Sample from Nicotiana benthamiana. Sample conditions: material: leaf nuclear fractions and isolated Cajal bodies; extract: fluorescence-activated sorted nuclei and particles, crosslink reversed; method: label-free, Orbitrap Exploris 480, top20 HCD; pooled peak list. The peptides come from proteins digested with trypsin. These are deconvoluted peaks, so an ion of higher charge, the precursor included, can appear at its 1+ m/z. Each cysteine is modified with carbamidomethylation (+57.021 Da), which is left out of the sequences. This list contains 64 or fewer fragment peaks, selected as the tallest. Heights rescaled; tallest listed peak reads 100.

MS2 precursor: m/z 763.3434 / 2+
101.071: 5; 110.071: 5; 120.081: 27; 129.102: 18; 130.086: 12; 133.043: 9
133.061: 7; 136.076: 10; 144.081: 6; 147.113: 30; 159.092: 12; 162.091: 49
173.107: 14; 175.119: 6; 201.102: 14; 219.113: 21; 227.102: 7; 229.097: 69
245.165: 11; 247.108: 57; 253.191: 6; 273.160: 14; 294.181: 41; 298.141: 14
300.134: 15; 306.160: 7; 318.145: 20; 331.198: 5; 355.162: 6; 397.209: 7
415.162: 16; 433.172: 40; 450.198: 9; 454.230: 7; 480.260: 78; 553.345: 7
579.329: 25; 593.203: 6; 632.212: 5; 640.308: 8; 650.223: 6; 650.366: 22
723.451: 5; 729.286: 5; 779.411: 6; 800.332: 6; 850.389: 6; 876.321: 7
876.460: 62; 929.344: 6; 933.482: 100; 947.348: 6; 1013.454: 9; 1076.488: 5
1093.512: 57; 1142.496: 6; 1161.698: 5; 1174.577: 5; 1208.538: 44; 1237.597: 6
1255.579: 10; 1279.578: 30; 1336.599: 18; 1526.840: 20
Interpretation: (ac)-FGADCGPEAVWFK 80% / none of these 20%
Precursor neutral mass: 1524.672 Da
Matched peaks: 147.11 = y1; 294.18 = y2; 480.26 = y3; 579.33 = y4; 650.37 = y5; 779.41 = y6; 876.46 = y7; 933.48 = y8; 1093.51 = y9; 1208.54 = y10; 1279.58 = y11; 1336.60 = y12; 247.11 = b2; 318.15 = b3; 433.17 = b4; 593.20 = b5; 650.22 = b6; 876.32 = b8; 947.35 = b9; 129.10 = y1-H2O; 130.09 = y1-NH3; 1076.49 = y9-NH3; 229.10 = b2-H2O; 300.13 = b3-H2O; 415.16 = b4-H2O; 632.21 = b6-H2O; 929.34 = b9-H2O; 162.09 = a1; 219.11 = a2; 227.10 = internal PE; 298.14 = internal PEA; 355.16 = internal GPEA; 397.21 = internal PEAV; 120.08 = F immonium; 133.04 = C(cam) immonium; 159.09 = W immonium